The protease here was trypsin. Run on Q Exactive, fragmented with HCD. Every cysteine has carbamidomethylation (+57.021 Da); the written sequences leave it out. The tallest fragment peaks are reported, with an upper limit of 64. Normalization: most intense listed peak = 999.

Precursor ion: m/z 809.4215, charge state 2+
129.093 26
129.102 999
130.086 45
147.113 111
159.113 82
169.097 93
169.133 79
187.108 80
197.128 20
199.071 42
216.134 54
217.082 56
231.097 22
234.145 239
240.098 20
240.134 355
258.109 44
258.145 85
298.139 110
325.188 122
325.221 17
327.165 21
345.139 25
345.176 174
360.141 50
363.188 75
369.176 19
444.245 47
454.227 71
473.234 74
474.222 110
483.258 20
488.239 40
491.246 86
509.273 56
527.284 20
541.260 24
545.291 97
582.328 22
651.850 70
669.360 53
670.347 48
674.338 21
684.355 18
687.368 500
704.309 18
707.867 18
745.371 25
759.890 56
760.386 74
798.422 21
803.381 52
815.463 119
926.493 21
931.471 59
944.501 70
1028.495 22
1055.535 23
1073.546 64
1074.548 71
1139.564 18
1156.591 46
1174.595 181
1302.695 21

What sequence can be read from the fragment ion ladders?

The neutral mass of the precursor (m/z 809.4215, 2+) is 1616.828 Da.

The y series is read from the C-terminus and starts from water plus a proton (19.018):
y1 147.113: +128.095 = K
y2 234.145: +87.032 = S
y3 363.188: +129.043 = E
y4 491.246: +128.058 = Q
y6 687.368: +196.122 = a gap, perhaps P + V
y7 815.463: +128.095 = K
y8 944.501: +129.038 = E
y9 1073.546: +129.045 = E
y10 1174.595: +101.049 = T
y11 1302.695: +128.100 = K
The last y ion falls 315.14 short of MH+, which corresponds to a gap, perhaps E + W

Here is the b series, read from the N-terminus and starting from a proton (1.007):
b2 187.108: +186.101 = a gap, perhaps S + V
b4 444.245: +257.137 = a gap, perhaps E + K, or R + T
b5 545.291: +101.046 = T
b6 674.338: +129.047 = E
b7 803.381: +129.043 = E
b8 931.471: +128.090 = K

Between the cleavages of b 187.108 and y 1302.695, by the precursor mass: 129.04 = E

Result: [186.101]EKTEEK[196.122]QESK, incomplete where a mass is shown.

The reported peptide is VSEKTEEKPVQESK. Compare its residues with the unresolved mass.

- VS: calculated 186.100, observed 186.101
- PV: calculated 196.121, observed 196.122
Peptide mass: 1616.826 Da (calculated).

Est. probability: 0.99
Ions assigned:
* 129.102 = y1-H2O
* 130.086 = y1-NH3
* 147.113 = y1
* 159.113 = a2
* 169.097 = b2-H2O
* 169.133 = PV-CO internal
* 187.108 = b2
* 197.128 = PV internal
* 199.071 = SE-H2O internal
* 216.134 = y2-H2O
* 217.082 = SE internal
* 231.097 = TE internal
* 234.145 = y2
* 240.098 = QE-H2O internal
* 240.134 = EK-H2O internal
* 258.109 = QE internal
* 258.145 = EK internal
* 298.139 = b3-H2O
* 325.188 = PVQ internal
* 325.221 = KPV internal
* 345.139 = QES internal
* 345.176 = y3-H2O
* 360.141 = TEE internal
* 363.188 = y3
* 444.245 = b4
* 454.227 = PVQE internal
* 473.234 = y4-H2O
* 474.222 = y4-NH3
* 488.239 = EKTE internal
* 491.246 = y4
* 527.284 = b5-H2O
* 541.260 = PVQES internal
* 545.291 = b5
* 651.850 = y11++
* 669.360 = y6-H2O
* 670.347 = y6-NH3
* 674.338 = b6
* 687.368 = y6
* 759.890 = y13++
* 760.386 = y13++ M+1
* 803.381 = b7
* 815.463 = y7
* 926.493 = y8-H2O
* 931.471 = b8
* 944.501 = y8
* 1055.535 = y9-H2O
* 1073.546 = y9
* 1074.548 = y9 M+1
* 1156.591 = y10-H2O
* 1174.595 = y10
* 1302.695 = y11